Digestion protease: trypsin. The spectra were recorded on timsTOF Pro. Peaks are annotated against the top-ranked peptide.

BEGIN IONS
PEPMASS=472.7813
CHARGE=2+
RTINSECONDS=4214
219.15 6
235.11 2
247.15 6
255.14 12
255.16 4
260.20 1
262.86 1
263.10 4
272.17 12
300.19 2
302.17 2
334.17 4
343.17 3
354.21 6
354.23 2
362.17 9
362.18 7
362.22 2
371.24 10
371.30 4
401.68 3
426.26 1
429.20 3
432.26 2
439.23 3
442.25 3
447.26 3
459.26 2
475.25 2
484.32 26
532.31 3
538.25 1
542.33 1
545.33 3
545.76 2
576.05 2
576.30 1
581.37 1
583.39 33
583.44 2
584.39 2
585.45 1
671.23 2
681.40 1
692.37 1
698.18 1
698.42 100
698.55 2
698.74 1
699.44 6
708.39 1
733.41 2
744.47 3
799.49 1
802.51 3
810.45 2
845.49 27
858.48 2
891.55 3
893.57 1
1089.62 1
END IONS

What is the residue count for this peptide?
It has 8 residues.

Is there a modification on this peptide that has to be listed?
Nope.

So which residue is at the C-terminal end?
Residue: arginine (R).

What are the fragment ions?
272.17 = y2+; 371.24 = y3+; 484.32 = y4+; 583.39 = y5+; 698.42 = y6+; 845.49 = y7+; 247.15 = b2+; 362.17 = b3+; 255.14 = y2-NH3+; 354.21 = y3-NH3+; 681.40 = y6-NH3+; 219.15 = a2+; 334.17 = a3+; 235.11 = int(FD-CO); 263.10 = int(FD)

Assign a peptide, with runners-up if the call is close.
- VFDVLVPR (prob. 99%)

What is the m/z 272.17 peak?
m/z 272.17: y2+, the last 2 residues (PR), charge 1+.

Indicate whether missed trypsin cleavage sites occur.
None present.

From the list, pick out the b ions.
b2 and b3.